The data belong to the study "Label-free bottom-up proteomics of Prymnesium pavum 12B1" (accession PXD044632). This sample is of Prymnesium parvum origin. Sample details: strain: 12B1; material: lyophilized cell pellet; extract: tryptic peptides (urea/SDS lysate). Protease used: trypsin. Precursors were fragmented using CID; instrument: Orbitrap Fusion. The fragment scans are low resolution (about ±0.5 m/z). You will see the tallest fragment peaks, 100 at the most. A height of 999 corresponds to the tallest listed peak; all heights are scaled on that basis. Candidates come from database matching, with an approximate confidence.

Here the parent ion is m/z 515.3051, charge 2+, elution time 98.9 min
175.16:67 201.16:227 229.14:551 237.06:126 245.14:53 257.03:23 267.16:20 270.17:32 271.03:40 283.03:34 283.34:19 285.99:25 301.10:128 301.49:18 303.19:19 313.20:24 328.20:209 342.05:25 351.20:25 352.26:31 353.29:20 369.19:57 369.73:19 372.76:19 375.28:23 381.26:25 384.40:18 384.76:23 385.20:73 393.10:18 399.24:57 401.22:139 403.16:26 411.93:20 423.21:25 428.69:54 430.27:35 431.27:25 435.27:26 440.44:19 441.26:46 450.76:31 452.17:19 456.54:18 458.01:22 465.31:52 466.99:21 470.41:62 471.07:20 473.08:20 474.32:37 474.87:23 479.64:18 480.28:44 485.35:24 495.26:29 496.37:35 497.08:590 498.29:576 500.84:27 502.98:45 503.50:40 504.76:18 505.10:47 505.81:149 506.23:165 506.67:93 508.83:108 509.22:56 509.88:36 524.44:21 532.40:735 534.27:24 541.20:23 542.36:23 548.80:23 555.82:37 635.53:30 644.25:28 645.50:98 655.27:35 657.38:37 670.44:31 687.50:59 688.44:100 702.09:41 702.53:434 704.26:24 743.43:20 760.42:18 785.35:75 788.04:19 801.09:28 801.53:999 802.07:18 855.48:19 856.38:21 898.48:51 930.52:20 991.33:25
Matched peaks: y1 +R 175.16 | y3 +FL 435.27 | y4 +P 532.40 | y5 +L 645.50 | y6 +G 702.53 | y7 +V 801.53 | y7^2+ 401.22 | y8 +E 930.52 | b2 +VE 229.14 | b3 +V 328.20 | b4 +G 385.20 | b8 855.48 | b5-H2O 480.28 | a2 201.16 | precursor-H2O^2+ 506.23
Proposed sequence: VEVGLPFLR (firm, 99%)
Modifications: none | Molecular formula: C49H80N12O12 | Theoretical neutral mass: 1028.6019 Da | Precursor error: -6.0 ppm | Explained intensity: 48% | Cleavages seen: 7 of 8 | Protein match: AsmA-like C-terminal domain-containing protein (AB1Y20_000491, A0AB34K8Q0) | Organism: Prymnesium parvum | Observed mass: 1028.596 Da | Order taken from the database: F7-L8